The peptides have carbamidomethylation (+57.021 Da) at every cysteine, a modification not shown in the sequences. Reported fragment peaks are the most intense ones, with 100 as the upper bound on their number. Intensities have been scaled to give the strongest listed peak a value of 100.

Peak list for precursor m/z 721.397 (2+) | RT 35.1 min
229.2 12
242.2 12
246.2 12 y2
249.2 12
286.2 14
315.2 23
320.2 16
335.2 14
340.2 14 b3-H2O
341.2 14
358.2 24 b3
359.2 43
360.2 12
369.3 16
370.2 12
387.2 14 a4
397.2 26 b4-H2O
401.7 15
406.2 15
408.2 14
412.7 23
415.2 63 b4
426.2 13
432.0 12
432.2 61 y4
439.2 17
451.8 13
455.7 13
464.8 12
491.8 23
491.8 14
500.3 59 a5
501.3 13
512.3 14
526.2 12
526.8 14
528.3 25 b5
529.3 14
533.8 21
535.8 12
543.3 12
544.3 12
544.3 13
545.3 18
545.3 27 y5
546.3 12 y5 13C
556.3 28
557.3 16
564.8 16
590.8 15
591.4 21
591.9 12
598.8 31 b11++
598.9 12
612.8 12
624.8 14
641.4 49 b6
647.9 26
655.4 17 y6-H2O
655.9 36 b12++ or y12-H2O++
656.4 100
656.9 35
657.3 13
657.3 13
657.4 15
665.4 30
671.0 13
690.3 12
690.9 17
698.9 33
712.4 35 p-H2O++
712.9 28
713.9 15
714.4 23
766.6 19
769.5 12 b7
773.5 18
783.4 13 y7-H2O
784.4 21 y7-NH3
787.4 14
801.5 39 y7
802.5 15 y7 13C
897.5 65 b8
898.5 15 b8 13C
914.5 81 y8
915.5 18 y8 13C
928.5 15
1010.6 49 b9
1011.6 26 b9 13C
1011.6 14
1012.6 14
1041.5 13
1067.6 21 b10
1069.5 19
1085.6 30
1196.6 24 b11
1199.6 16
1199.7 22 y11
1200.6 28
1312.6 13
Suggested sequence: LEDGLIKQIGENL
Match probability: 99%
Mods: none; Chemical formula: C63H108N16O22; Calculated monoisotopic mass: 1440.7824 Da; Intensity explained: 42%; Bonds covered: 10 of 12; From protein: Dihydropyrimidinase-related protein 1 (CRMP1, Q14194); Taxon: Homo sapiens; Order taken from the database: L1-E2, N12-L13

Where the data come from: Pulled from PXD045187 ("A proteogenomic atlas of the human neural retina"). The sample under study is from Homo sapiens. Conditions of this sample: material: neural retina; clinical group: healthy (no visual impairment). Proteins were cut into peptides with chymotrypsin. Which instrument? timsTOF Pro 2. Fragment tolerance: 0.5 m/z.